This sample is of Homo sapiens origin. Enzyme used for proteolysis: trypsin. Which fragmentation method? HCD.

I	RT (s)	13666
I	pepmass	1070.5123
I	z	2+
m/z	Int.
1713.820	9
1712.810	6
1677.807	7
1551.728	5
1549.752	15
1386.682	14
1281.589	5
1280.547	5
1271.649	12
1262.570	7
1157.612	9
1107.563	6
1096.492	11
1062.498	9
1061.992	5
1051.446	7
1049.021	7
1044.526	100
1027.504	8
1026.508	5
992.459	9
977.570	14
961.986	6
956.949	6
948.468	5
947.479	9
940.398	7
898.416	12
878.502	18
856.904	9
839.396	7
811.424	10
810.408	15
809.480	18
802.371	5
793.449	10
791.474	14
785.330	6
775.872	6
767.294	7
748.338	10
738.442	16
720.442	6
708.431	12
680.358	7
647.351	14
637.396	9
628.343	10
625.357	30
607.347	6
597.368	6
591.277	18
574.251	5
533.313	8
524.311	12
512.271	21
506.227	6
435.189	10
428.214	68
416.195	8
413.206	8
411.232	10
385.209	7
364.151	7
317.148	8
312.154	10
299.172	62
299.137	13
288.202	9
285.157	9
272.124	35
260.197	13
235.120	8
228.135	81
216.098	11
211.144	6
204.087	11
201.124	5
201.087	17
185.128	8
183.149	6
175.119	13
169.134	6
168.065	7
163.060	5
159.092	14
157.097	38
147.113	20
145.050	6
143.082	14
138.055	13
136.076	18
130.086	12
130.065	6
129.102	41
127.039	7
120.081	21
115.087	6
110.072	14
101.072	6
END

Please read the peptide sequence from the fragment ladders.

Precursor (2+) at m/z 1070.5123: neutral mass 2139.010 Da.

Here is the y series, read from the C-terminus and starting from water plus a proton (19.018):
y1 147.113: +128.095 = K
y2 260.197: +113.084 = L/I
y4 533.313: +273.116 = a gap (could be C(+57.02) + L/I, or S + W, in either order)
y5 647.351: +114.038 = N
y6 810.408: +163.057 = Y
y7 947.479: +137.071 = H
y8 1044.526: +97.047 = P
y9 1157.612: +113.086 = L/I
y10 1271.649: +114.037 = N
y11 1386.682: +115.033 = D
y12 1549.752: +163.070 = Y
y13 1712.810: +163.058 = Y
From the end of the y ladder to the whole peptide (MH+): 427.21 = an open gap

b series, N-terminal residue first, counted from a proton (1.007):
b? 157.097: +156.090 = a gap (could be R, or G + V, in either order)
b? 228.135: +71.038 = A
b? 299.172: +71.037 = A
b? 428.214: +129.042 = E
b? 591.277: +163.063 = Y
b? 1096.492: +505.215 = an open gap

Together the steps give {156.090}AAEYYDNLPHYN{273.116}LK, with each open stretch written as its mass. Mass does not tell L from I, so L stands for either.

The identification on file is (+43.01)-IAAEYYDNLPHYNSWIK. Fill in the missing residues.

156.090: (+43.01)-I, 156.090 by calculation
273.116: SW, 273.111 by calculation
Whole peptide: calculated 2139.006 Da, measured 2139.010.

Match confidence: 99%
Annotated peaks:
imm H: 110.072
int. AA-CO: 115.087
a1: 129.102
y1-NH3: 130.086
imm Y: 136.076
int. AA: 143.082
y1: 147.113
b1: 157.097
imm W: 159.092
int. LP-CO: 183.149
int. AE: 201.087
int. LP: 211.144
b2: 228.135
int. PH: 235.120
y2: 260.197
int. AAE: 272.124
b3: 299.172
int. AEY: 364.151
b4: 428.214
int. AAEY: 435.189
int. YDNL: 506.227
y4: 533.313
b5: 591.277
y5: 647.351
y6: 810.408
y13++: 856.904
y7: 947.479
y15++: 956.949
y16++: 992.459
y8-H2O: 1026.508
y8-NH3: 1027.504
y8: 1044.526
precursor-NH3++: 1061.992
precursor-NH3++ iso1: 1062.498
b9: 1096.492
y9: 1157.612
y10: 1271.649
y11: 1386.682
y12: 1549.752
y13: 1712.810
y13 iso1: 1713.820